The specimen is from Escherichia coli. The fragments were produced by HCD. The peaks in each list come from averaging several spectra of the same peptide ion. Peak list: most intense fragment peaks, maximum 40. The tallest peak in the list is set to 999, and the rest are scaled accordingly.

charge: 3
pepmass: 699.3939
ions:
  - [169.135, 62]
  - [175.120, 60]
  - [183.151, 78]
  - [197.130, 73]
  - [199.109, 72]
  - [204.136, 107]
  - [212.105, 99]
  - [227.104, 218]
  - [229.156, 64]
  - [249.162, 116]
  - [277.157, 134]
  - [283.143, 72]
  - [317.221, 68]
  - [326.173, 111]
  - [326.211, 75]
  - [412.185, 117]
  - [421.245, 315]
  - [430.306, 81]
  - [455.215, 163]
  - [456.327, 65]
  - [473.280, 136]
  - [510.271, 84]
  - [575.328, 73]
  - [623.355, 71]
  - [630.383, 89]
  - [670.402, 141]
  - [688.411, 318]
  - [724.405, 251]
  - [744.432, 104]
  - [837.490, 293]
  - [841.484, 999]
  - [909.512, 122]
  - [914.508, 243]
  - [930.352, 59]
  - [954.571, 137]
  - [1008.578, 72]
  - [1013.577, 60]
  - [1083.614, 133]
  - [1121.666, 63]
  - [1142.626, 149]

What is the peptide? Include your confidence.
TMKLTIPEVELPNAELLGK (0.99)

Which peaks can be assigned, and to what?
mz,ion
204.136,y(2)
317.221,y(3)
430.306,y(4)
630.383,y(6)
744.432,y(7)
841.484,y(8)
421.245,y(8)(2+)
954.571,y(9)
1083.614,y(10)
575.328,b(5)
688.411,b(6)
914.508,b(8)
1013.577,b(9)
1142.626,b(10)
670.402,b(6)-H2O
199.109,internal-PE-CO
212.105,internal-PN
227.104,internal-PE
283.143,internal-PNA
326.173,internal-PEV
412.185,internal-PNAE
455.215,internal-PEVE
456.327,internal-KLTI

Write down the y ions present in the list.
y2, y3, y4, y6, y7, y8, y9 and y10.

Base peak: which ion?
Identity of m/z 841.484: y(8) - the last 8 residues (PNAELLGK), charge 1+.